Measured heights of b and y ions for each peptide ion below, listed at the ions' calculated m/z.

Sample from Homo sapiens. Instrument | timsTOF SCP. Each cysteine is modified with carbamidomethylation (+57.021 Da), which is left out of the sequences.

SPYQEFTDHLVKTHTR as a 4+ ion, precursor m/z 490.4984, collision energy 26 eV
[276.167,8] "y2", [348.155,63] "b3", [371.222,61] "y6++", [413.226,55] "y3", [476.214,20] "b4", [496.293,45] "y8++", [514.273,58] "y4", [553.233,100] "b9++", [553.807,62] "y9++", [604.331,40] "y10++",
[605.257,35] "b5", [642.368,40] "y5", [677.865,65] "y11++", [741.437,37] "y6", [742.386,99] "y12++", [842.410,31] "b14++", [854.521,62] "y7"

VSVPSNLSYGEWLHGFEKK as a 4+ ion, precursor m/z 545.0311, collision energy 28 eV
[275.208,72] "y2", [404.250,58] "y3", [522.785,29] "y8++", [551.319,83] "y4", [584.304,20] "b6", [587.306,11] "y9++", [608.340,41] "y5", [615.817,100] "y10++", [697.349,70] "y11++", [740.865,40] "y12++",
[745.399,50] "y6", [797.407,74] "y13++", [858.483,50] "y7", [1044.562,9] "y8"

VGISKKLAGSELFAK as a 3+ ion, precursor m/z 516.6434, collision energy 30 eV
[218.150,87] "y2", [365.218,89] "y3", [478.302,57] "y4", [485.308,59] "b5", [532.311,57] "y10++", [607.345,16] "y5", [613.403,46] "b6", [639.874,48] "y12++", [694.377,30] "y6", [696.417,63] "y13++",
[724.927,100] "y14++", [726.487,20] "b7", [751.398,45] "y7", [797.524,31] "b8", [822.436,61] "y8", [935.520,37] "y9", [1063.615,43] "y10"

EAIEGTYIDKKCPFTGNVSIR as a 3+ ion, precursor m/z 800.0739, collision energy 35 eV
[201.087,49] "b2", [288.203,24] "y2", [314.171,54] "b3", [375.235,76] "y3", [443.214,67] "b4", [495.772,59] "y9++", [575.787,61] "y10++", [588.346,90] "y5", [601.283,22] "b6", [645.368,39] "y6",
[703.882,81] "y12++", [704.842,42] "b12++", [746.416,51] "y7", [753.369,66] "b13++", [761.396,100] "y13++", [764.346,47] "b7", [826.903,69] "b14++", [893.484,24] "y8", [990.537,27] "y9", [1043.025,52] "y18++",
[1099.567,47] "y19++", [1150.567,9] "y10", [1248.647,34] "b11", [1278.662,30] "y11"

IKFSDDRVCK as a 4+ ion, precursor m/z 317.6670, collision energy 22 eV
[307.143,100] "y2", [339.174,99] "y5++", [440.203,65] "y7++", [562.313,68] "y4", [677.340,53] "y5", [792.367,61] "y6"

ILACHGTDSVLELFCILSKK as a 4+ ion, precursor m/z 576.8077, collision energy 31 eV
[238.166,8] "y4++", [275.208,64] "y2", [448.257,46] "y7++", [475.324,79] "y4", [527.753,65] "b10++", [569.320,100] "y9++", [588.408,49] "y5", [748.439,35] "y6", [868.398,18] "b8", [895.507,31] "y7",
[923.990,40] "y16++", [955.430,50] "b9", [1008.591,27] "y8"